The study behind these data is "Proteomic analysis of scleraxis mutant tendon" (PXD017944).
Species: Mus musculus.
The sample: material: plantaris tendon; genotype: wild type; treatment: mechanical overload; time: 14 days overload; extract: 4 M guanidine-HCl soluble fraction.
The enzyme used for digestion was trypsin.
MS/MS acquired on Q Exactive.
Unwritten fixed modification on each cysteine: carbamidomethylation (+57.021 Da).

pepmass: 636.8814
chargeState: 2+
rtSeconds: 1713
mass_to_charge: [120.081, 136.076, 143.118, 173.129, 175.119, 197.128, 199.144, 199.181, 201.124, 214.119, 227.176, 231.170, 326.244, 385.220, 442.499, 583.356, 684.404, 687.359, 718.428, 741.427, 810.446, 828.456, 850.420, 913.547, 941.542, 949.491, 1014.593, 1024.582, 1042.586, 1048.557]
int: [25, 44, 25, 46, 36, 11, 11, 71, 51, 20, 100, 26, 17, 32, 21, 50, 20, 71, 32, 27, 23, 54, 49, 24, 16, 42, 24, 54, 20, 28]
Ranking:
#1 RLDVVTGSLTVL (prob. 99%)
PTMs: none
Mass error: +2.6 ppm
Share of listed intensity explained: 35%
Bonds covered: 7 of 11
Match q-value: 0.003
Protein: EMILIN-1 (Emilin1, Q99K41)
Annotated peaks:
231.17  y2
385.22  b3
583.36  b5
684.40  b6
741.43  b7
810.45  b8-H2O
828.46  b8
913.55  a9
941.54  b9
1014.59  a10
1024.58  b10-H2O
1042.59  b10